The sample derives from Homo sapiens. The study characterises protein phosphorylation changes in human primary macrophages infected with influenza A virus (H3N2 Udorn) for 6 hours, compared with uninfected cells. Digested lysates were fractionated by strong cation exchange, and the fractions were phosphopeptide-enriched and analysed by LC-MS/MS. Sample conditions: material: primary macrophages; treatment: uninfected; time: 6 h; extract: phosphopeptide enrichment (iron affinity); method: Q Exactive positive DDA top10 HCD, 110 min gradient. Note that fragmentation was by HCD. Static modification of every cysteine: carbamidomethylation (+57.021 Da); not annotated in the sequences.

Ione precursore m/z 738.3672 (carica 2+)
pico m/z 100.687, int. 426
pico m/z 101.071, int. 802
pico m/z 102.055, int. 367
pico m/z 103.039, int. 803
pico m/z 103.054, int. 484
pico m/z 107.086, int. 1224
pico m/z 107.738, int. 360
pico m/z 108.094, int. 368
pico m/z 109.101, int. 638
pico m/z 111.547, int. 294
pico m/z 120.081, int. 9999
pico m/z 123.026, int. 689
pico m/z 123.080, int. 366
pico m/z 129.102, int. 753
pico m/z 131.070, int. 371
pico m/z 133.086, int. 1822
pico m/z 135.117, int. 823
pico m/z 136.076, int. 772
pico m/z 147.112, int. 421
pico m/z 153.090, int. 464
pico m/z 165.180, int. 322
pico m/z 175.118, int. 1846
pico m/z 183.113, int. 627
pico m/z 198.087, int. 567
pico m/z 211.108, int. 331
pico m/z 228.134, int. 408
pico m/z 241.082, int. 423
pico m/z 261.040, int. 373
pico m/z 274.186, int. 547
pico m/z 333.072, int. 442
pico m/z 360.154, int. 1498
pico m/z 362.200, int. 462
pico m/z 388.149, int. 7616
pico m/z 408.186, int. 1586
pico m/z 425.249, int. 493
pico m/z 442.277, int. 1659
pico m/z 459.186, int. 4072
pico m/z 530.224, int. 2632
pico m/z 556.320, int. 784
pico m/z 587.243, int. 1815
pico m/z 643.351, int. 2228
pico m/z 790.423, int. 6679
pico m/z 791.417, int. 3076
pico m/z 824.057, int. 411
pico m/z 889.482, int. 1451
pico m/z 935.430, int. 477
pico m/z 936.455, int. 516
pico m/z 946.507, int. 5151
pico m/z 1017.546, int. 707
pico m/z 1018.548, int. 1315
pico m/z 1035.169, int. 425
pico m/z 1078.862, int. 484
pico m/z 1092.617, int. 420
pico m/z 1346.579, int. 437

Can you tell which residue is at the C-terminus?
R, that is, arginine.

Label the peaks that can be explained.
immonium F (120.081), b_3 (388.149), y_7 (790.423), y_9 (946.507), b_4 (459.186), b_5 (530.224), y_6 (643.351), y_1 (175.118), b_6 (587.243), y_4 (442.277), a_3 (360.154), y_8 (889.482), immonium Q (101.071), y_5 (556.320), y_10 (1017.546), y_2 (274.186), y_4-17 (425.249), b_2 (241.082), AGV internal (228.134), immonium E (102.055)

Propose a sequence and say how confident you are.
1) [Gln->pyro-Glu]-QEFAAGVFSNPAVR - 99%

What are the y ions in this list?
y1, y2, y4, y5, y6, y7, y8, y9 and y10.

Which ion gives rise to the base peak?
The peak at m/z 120.081 is the ion immonium F, which here means the immonium ion of phenylalanine.

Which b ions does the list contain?
b2, b3, b4, b5 and b6.